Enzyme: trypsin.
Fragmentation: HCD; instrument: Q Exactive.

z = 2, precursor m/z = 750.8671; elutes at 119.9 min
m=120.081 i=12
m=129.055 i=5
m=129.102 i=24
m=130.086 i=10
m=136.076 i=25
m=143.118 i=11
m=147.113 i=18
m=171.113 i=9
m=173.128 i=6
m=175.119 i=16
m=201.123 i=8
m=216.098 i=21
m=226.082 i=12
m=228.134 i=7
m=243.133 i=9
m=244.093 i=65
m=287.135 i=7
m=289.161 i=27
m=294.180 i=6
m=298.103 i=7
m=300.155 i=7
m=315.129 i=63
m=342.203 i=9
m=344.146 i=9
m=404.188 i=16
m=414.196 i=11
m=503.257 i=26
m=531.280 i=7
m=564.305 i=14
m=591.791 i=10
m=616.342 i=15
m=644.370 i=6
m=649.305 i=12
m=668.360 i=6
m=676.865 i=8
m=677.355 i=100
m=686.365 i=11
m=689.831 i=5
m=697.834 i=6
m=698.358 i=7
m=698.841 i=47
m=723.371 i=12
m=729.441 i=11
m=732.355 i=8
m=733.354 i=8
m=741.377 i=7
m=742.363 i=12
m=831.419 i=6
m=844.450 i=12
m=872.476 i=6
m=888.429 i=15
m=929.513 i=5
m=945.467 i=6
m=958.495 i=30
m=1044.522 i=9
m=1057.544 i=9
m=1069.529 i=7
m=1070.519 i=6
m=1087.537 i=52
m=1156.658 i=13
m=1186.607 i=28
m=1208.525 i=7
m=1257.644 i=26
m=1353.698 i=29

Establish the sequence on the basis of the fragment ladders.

The precursor is at m/z 750.8671, its charge is 2+, and its neutral mass is 1499.720 Da.

Beginning at water plus a proton (19.018), read the y ions from the C-terminus:
y1 175.119: +156.101 = R
y2 289.161: +114.042 = N
y3 404.188: +115.027 = D
y4 503.257: +99.069 = V
y5 616.342: +113.085 = L/I
y7 844.450: +228.108 = maybe D + L/I, or E + V, or M + P; order not shown
y8 958.495: +114.045 = N
y9 1087.537: +129.042 = E
y10 1186.607: +99.070 = V
y11 1257.644: +71.037 = A
From the last y ion up to MH+: 243.08 = maybe D + Q, or E + N, or G + W; order not shown

b-ion series, N-terminus onward, starting at 1.007 (a proton):
b2 244.093: +243.086 = maybe D + Q, or E + N, or G + W; order not shown
b3 315.129: +71.036 = A
b4 414.196: +99.067 = V

That gives {243.086}AVEN{228.108}LVDNR; these steps do not settle the rest. I and L are not distinguished.

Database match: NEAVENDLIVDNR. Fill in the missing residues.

243.086 Da is NE, whose residues add up to 243.086.
228.108 Da is DL, whose residues add up to 228.111.
The whole peptide comes to 1499.722 Da, against 1499.720 measured.

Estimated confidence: very strong, 99%
Fragment annotation:
- int AV-CO, 143.12
- int AV, 171.11
- y(1), 175.12
- a(2), 216.10
- b(2)-H2O, 226.08
- b(2), 244.09
- a(3), 287.14
- y(2), 289.16
- b(3)-NH3, 298.10
- int EAV, 300.16
- b(3), 315.13
- int DLI, 342.20
- y(3), 404.19
- b(4), 414.20
- y(4), 503.26
- y(5), 616.34
- y(7), 844.45
- y(8), 958.50
- y(9)-H2O, 1069.53
- y(9)-NH3, 1070.52
- y(9), 1087.54
- y(10), 1186.61
- y(11), 1257.64